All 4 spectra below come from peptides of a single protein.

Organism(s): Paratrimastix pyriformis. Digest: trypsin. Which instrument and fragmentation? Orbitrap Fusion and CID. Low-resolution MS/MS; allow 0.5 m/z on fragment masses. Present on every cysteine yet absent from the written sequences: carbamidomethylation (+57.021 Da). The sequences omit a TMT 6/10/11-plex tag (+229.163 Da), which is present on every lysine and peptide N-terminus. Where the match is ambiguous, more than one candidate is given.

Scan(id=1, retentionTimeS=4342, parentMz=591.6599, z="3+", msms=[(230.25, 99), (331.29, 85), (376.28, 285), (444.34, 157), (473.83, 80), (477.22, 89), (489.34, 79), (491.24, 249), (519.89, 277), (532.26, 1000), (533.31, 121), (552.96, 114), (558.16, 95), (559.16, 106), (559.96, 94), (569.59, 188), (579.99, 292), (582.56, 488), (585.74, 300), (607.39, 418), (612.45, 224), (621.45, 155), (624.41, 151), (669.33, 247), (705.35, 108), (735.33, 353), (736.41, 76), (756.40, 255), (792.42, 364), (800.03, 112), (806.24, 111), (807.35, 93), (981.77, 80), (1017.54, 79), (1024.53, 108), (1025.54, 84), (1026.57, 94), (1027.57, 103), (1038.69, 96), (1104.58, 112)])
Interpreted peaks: b1 = 331.29 | b2 = 444.34 | y8++ = 491.24 | y9++ = 519.89 | y4 = 532.26 | y4 isotope = 533.31 | b8++ = 552.96 | p-H2O+++ = 585.74 | b3 = 607.39 | b9-H2O++ = 612.45 | b9++ = 621.45 | y5 = 669.33 | b4 = 735.33 | b4 isotope = 736.41 | y6 = 756.40 | b5 = 792.42 | b12++ = 800.03 | b7 = 1017.54 | b8 = 1104.58
Call: TLYQGPQSHPIFR
Chance of being right: 0.99

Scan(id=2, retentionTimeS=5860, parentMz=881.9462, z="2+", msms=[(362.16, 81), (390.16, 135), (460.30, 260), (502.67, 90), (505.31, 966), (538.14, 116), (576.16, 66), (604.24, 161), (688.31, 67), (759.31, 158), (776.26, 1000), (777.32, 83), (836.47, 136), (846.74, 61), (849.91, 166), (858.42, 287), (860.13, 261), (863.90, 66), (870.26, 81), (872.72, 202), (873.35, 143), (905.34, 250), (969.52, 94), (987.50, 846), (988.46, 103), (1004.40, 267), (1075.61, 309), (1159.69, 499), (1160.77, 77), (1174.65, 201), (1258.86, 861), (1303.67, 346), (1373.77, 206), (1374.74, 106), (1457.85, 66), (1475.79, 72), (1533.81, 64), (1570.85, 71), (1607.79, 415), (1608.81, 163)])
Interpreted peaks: a1 = 362.16 | b1 = 390.16 | y4 = 460.30 | b2 = 505.31 | a3 = 576.16 | b3 = 604.24 | y6 = 688.31 | y7 = 759.31 | b5 = 776.26 | b5 isotope = 777.32 | y8 = 858.42 | p-H2O++ = 872.72 | b6 = 905.34 | y9-H2O = 969.52 | y9 = 987.50 | y9 isotope = 988.46 | b7 = 1004.40 | b8 = 1075.61 | y11 = 1159.69 | y11 isotope = 1160.77 | b9 = 1174.65 | y12 = 1258.86 | b10 = 1303.67 | y13 = 1373.77 | b12-H2O = 1457.85 | b12 = 1475.79 | b13-H2O = 1570.85
Call: CDVGDEVAVEATLR
Chance of being right: 0.99

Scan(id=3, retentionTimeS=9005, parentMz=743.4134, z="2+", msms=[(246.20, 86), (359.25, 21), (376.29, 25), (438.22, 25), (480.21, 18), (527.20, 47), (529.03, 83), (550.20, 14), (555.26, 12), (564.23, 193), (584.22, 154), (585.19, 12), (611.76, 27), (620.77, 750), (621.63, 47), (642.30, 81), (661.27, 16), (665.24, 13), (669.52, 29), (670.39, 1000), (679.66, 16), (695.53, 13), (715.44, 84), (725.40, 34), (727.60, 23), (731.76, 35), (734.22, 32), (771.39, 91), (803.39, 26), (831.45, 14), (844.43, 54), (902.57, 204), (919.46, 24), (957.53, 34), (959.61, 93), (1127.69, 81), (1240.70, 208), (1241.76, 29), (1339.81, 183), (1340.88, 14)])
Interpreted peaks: y2 = 246.20 | y3 = 359.25 | y5 = 527.20 | y6 = 584.22 | y6 isotope = 585.19 | b4 = 642.30 | y7 = 715.44 | b5 = 771.39 | y8 = 844.43 | b6 = 902.57 | y9 = 957.53 | b7 = 959.61 | b9 = 1127.69 | b10 = 1240.70 | b10 isotope = 1241.76 | b11 = 1339.81 | b11 isotope = 1340.88
Call: DAILEMGPALVQ
Chance of being right: 0.99

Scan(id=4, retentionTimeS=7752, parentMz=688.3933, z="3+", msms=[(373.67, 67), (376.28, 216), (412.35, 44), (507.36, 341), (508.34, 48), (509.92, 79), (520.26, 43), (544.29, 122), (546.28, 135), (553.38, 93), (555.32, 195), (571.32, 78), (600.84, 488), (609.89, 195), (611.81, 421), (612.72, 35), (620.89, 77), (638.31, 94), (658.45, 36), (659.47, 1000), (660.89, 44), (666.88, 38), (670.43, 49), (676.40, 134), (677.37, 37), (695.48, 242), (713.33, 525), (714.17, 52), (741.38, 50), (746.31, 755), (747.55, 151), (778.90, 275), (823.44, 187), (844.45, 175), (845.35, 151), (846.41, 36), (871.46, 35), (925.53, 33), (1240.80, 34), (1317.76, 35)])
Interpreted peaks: y1 = 376.28 | y5++ = 412.35 | y2 = 507.36 | y2 isotope = 508.34 | b3-H2O = 553.38 | b9-H2O++ = 555.32 | b3 = 571.32 | b10-H2O++ = 611.81 | b10++ = 620.89 | y3 = 638.31 | y4 = 695.48 | b12++ = 713.33 | b5 = 741.38 | b13++ = 778.90 | y5 = 823.44 | b14++ = 844.45 | b7 = 925.53 | b10 = 1240.80
Call: VIEIGPSTTLQGMMK
Chance of being right: 0.99

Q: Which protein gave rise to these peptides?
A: Highly reducing polyketide synthase sdnO (PAPYR_8743, A0ABQ8UFG9).